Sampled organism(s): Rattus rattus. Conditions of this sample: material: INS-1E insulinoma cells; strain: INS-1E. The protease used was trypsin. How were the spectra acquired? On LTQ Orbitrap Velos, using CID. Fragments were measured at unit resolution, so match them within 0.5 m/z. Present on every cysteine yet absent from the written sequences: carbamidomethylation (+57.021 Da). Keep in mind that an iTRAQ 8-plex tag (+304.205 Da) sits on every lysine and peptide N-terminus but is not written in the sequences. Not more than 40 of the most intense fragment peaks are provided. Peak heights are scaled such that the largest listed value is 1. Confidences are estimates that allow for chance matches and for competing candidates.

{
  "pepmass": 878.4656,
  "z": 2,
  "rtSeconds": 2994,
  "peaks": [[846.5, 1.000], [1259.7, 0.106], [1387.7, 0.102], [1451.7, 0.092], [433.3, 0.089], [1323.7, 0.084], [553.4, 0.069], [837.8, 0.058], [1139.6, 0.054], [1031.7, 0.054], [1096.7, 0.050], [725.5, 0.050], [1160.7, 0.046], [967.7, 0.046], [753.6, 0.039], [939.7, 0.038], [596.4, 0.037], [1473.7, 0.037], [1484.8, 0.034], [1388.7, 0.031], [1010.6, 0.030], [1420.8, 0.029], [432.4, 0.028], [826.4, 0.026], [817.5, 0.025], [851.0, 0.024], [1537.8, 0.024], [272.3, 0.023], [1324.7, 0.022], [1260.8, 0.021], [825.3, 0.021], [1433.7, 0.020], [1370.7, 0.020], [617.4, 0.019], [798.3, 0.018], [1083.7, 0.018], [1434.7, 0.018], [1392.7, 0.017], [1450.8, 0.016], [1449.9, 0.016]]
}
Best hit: QYETLAEM[Oxidation]VVPR (confident)
Molecular formula: C70[13C]7H126N19[15N]O24S
Calculated mass: 1754.9180 Da
Explained intensity: 25%
Bonds covered: 8 of 11
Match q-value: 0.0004
Observed mass: 1754.917 Da
Residues whose order the peaks leave open: M8-V10, P11-R12
Fragment ions: 272.3 [y2], 433.3 [b1], 596.4 [b2], 617.4 [y5], 725.5 [b3], 817.5 [y7], 826.4 [b4], 939.7 [b5], 1010.6 [b6], 1031.7 [y9], 1139.6 [b7], 1160.7 [y10], 1323.7 [y11], 1324.7 [y11 isotope], 1484.8 [b10]